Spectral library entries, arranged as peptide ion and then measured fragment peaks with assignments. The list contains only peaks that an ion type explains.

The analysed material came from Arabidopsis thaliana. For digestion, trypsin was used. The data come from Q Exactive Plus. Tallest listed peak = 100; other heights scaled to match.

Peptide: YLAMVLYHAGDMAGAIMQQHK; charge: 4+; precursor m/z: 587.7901
MZ:175.090 | relInt:22 | assignment:internal AM-CO
MZ:185.129 | relInt:7 | assignment:internal LA
MZ:203.085 | relInt:26 | assignment:internal AM
MZ:249.159 | relInt:100 | assignment:a2
MZ:266.161 | relInt:8 | assignment:y2-H2O
MZ:277.154 | relInt:33 | assignment:b2
MZ:284.171 | relInt:18 | assignment:y2
MZ:301.128 | relInt:9 | assignment:internal YH
MZ:302.154 | relInt:12 | assignment:internal AMV
MZ:348.191 | relInt:9 | assignment:b3
MZ:392.709 | relInt:7 | assignment:y6 2+
MZ:522.278 | relInt:6 | assignment:y4-H2O
MZ:523.263 | relInt:8 | assignment:y4-NH3
MZ:540.286 | relInt:13 | assignment:y4
MZ:671.328 | relInt:50 | assignment:y5
MZ:747.846 | relInt:12 | assignment:y14 2+
MZ:748.352 | relInt:14 | assignment:y14 2+ 13C
MZ:784.413 | relInt:21 | assignment:y6
MZ:829.382 | relInt:7 | assignment:y15 2+
MZ:855.455 | relInt:7 | assignment:y7
MZ:912.470 | relInt:27 | assignment:y8
MZ:935.454 | relInt:7 | assignment:y17 2+
MZ:983.510 | relInt:11 | assignment:y9
MZ:1286.596 | relInt:9 | assignment:y12
MZ:1357.633 | relInt:9 | assignment:y13
Posterior probability: 99%

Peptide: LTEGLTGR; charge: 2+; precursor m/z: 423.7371
MZ:74.061 | relInt:12 | assignment:imm. T
MZ:84.045 | relInt:7 | assignment:imm. E-H2O
MZ:86.097 | relInt:100 | assignment:imm. L/I
MZ:102.055 | relInt:9 | assignment:imm. E
MZ:175.119 | relInt:10 | assignment:y1
MZ:187.144 | relInt:17 | assignment:a2
MZ:197.128 | relInt:10 | assignment:b2-H2O
MZ:215.139 | relInt:10 | assignment:b2
MZ:333.188 | relInt:5 | assignment:y3
MZ:503.294 | relInt:17 | assignment:y5
MZ:632.335 | relInt:19 | assignment:y6
Posterior probability: 99%

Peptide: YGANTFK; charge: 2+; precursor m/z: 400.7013
MZ:84.081 | relInt:71 | assignment:imm. K-NH3
MZ:101.108 | relInt:6 | assignment:imm. K
MZ:120.081 | relInt:9 | assignment:imm. F
MZ:129.102 | relInt:76 | assignment:y1-H2O
MZ:130.087 | relInt:6 | assignment:y1-NH3
MZ:136.076 | relInt:100 | assignment:imm. Y
MZ:147.113 | relInt:9 | assignment:y1
MZ:193.096 | relInt:4 | assignment:a2
MZ:221.091 | relInt:6 | assignment:b2
MZ:294.182 | relInt:6 | assignment:y2
MZ:637.329 | relInt:24 | assignment:y6
Posterior probability: 99%

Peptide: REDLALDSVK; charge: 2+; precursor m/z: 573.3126
MZ:84.044 | relInt:11 | assignment:imm. E-H2O
MZ:84.081 | relInt:34 | assignment:imm. K-NH3
MZ:86.097 | relInt:100 | assignment:imm. L/I
MZ:102.055 | relInt:14 | assignment:imm. E
MZ:129.102 | relInt:53 | assignment:y1-H2O
MZ:130.086 | relInt:27 | assignment:y1-NH3
MZ:147.113 | relInt:54 | assignment:y1
MZ:246.179 | relInt:8 | assignment:y2
MZ:333.212 | relInt:15 | assignment:y3
MZ:401.172 | relInt:9 | assignment:b3
MZ:564.298 | relInt:17 | assignment:prec-H2O 2+
MZ:585.297 | relInt:15 | assignment:b5
MZ:813.410 | relInt:36 | assignment:b7
MZ:860.471 | relInt:9 | assignment:y8
MZ:882.417 | relInt:10 | assignment:b8-H2O
MZ:900.433 | relInt:19 | assignment:b8
MZ:971.492 | relInt:12 | assignment:y9-H2O
MZ:999.493 | relInt:14 | assignment:b9
Posterior probability: 99%

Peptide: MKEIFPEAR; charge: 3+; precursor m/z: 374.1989
MZ:84.081 | relInt:32 | assignment:imm. K-NH3
MZ:86.097 | relInt:99 | assignment:imm. L/I
MZ:102.055 | relInt:7 | assignment:imm. E
MZ:104.053 | relInt:18 | assignment:imm. M
MZ:120.081 | relInt:100 | assignment:imm. F
MZ:158.092 | relInt:6 | assignment:y1-NH3
MZ:175.119 | relInt:21 | assignment:y1
MZ:199.108 | relInt:6 | assignment:internal PE-CO
MZ:215.139 | relInt:8 | assignment:internal EI-CO
MZ:227.102 | relInt:6 | assignment:internal PE
MZ:236.629 | relInt:38 | assignment:y4 2+
MZ:243.135 | relInt:10 | assignment:internal EI
MZ:246.156 | relInt:42 | assignment:y2
MZ:260.142 | relInt:6 | assignment:b2
MZ:371.229 | relInt:5 | assignment:internal KEI
MZ:389.184 | relInt:10 | assignment:b3
MZ:455.223 | relInt:6 | assignment:y4-NH3
MZ:472.251 | relInt:90 | assignment:y4
MZ:502.270 | relInt:13 | assignment:b4
Posterior probability: 99%

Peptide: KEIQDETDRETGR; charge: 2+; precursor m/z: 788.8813
MZ:175.119 | relInt:17 | assignment:y1
MZ:333.188 | relInt:21 | assignment:y3
MZ:357.174 | relInt:7 | assignment:internal IQD
MZ:482.227 | relInt:20 | assignment:y8 2+
MZ:614.316 | relInt:22 | assignment:b5
MZ:618.332 | relInt:47 | assignment:y5
MZ:660.311 | relInt:48 | assignment:y11 2+
MZ:724.842 | relInt:10 | assignment:y12 2+
MZ:779.874 | relInt:49 | assignment:prec-H2O 2+
MZ:780.373 | relInt:100 | assignment:prec-NH3 2+
MZ:959.437 | relInt:32 | assignment:b8
MZ:963.456 | relInt:17 | assignment:y8
MZ:1244.574 | relInt:15 | assignment:b10
MZ:1302.598 | relInt:8 | assignment:y11-NH3
MZ:1402.631 | relInt:8 | assignment:b12
Posterior probability: 99%